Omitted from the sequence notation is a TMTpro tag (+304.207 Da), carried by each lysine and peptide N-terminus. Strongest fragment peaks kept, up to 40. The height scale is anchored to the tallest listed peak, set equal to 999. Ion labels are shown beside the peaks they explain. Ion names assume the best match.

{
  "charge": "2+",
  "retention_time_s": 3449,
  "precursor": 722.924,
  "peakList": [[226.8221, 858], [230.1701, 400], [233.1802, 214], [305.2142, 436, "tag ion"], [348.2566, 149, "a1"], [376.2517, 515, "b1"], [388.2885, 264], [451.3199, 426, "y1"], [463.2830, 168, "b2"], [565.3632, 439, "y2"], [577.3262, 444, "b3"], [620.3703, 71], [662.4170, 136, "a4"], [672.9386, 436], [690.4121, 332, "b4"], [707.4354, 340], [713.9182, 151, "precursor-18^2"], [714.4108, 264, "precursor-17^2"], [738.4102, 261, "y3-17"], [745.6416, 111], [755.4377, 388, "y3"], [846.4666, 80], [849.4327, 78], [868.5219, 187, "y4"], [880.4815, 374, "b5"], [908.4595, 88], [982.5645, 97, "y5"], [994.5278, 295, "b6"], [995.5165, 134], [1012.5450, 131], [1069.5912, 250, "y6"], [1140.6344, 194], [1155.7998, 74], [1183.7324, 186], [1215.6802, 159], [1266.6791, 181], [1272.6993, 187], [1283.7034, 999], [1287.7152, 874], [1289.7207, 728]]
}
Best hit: ASNLW(kyn)NK (confidence 0.90)
Matched intensity: 44%
Backbone bonds with an ion: 6 of 6
Protein match: Phenylalanine--tRNA ligase beta subunit (pheT, Q6MMJ1)
Species: Bdellovibrio bacteriovorus
Observed mass: 1443.833 Da
Stretches of unproven order: none

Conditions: Proteins were digested with trypsin. The peptides were measured on Orbitrap Fusion Lumos.